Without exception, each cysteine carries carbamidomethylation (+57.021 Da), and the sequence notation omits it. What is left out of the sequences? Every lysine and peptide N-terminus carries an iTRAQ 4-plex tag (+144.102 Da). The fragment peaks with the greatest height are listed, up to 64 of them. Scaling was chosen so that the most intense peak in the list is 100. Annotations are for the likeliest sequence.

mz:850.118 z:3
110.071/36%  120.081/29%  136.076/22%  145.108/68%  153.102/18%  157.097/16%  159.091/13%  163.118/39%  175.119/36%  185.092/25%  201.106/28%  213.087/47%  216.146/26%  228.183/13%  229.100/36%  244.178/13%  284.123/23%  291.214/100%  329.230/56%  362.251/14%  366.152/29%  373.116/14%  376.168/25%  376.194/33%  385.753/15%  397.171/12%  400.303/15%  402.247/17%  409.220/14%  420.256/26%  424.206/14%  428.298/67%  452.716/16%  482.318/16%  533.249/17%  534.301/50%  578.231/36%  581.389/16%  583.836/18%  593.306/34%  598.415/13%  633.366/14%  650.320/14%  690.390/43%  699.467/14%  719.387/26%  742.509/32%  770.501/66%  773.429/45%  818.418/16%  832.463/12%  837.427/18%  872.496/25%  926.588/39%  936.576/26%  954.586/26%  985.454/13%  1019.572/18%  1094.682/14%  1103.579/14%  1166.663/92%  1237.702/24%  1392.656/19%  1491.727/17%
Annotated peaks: 291.21 -> y1 | 420.26 -> y2 | 534.30 -> y3 | 633.37 -> y4 | 690.39 -> y5 | 837.43 -> y6 | 598.42 -> b4 | 699.47 -> b5 | 770.50 -> b6 | 385.75 -> b6^2 | 954.59 -> b8 | 1166.66 -> b10 | 583.84 -> b10^2 | 1237.70 -> b11 | 402.25 -> y2-H2O | 773.43 -> y6-CH4SO | 872.50 -> y7-CH4SO | 482.32 -> b3-NH3 | 581.39 -> b4-NH3 | 936.58 -> b8-H2O | 742.51 -> a6 | 926.59 -> a8 | 284.12 -> int(PDA) | 376.17 -> int(PMF) | 397.17 -> int(PSPD) | 120.08 -> Imm-F | 145.11 -> tag ion
Best hit: RVVVTAPSPDAPMFVM[Oxidation]GVNEK (high, 95%) or RVVVTAPSPDAPM[Oxidation]FVMGVNEK (very low, 5%)
PTMs: oxidation on M16 | Calculated monoisotopic mass: 2547.3433 Da | Share of listed intensity explained: 50% | Cleavages seen: 12 of 20 | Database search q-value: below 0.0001 | Taxon: Mus musculus | Observed mass: 2547.332 Da | Order taken from the database: R1-V4, P7-S8, P9-D10, P12-V15

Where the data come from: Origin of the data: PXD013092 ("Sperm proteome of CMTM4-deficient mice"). Sample origin: Mus musculus. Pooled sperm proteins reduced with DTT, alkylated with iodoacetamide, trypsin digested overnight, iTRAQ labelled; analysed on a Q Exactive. Experimental condition: material: sperm; itraq mix: Cmtm4 knockout and wild type. Digestion protease: trypsin. Data were collected on Q Exactive.